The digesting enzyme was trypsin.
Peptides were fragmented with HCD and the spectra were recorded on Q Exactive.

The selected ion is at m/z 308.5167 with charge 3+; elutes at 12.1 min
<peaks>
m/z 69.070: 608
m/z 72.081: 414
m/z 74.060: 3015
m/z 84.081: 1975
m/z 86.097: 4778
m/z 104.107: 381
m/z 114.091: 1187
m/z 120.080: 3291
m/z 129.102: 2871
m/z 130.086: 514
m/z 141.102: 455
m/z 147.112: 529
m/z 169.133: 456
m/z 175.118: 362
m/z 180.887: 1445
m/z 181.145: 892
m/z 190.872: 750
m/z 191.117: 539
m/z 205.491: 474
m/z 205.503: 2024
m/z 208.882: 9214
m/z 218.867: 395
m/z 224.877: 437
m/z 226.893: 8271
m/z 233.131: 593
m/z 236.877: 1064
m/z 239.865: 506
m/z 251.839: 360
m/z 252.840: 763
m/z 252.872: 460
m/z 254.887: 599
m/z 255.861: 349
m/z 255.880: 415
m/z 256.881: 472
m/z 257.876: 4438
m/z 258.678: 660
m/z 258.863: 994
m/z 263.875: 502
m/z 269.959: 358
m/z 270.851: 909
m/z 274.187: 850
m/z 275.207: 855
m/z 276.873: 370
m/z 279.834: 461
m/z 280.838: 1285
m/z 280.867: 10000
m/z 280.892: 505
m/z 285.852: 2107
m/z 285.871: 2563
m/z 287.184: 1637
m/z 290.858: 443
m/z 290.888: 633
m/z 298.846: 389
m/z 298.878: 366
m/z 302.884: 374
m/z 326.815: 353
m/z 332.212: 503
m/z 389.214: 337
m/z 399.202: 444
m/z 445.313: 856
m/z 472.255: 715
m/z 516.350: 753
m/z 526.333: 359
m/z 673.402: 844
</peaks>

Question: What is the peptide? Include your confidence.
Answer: M[+15.9949]IFAGIKK [98%]

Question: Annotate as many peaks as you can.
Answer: 74.060 = y1^2 | 84.081 = immonium K-NH3 | 86.097 = immonium L/I | 120.080 = immonium F | 129.102 = y1-H2O | 130.086 = y1-NH3 | 147.112 = y1 | 233.131 = a2 | 258.678 = y5^2 | 275.207 = y2 | 287.184 = precursor-CH4SO^3 | 332.212 = y6^2 | 389.214 = b7^2 | 445.313 = y4 | 472.255 = b5-CH4SO | 516.350 = y5

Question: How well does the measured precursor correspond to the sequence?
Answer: The theoretical m/z is 308.5176, which gives an error of -3.0 ppm.

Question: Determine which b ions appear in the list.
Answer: b7.

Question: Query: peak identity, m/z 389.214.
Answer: m/z: 389.214 | Ion: b7^2 | Description: the first 7 residues (MIFAGIK), charge 2+

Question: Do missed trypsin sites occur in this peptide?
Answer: missed=1; after K7.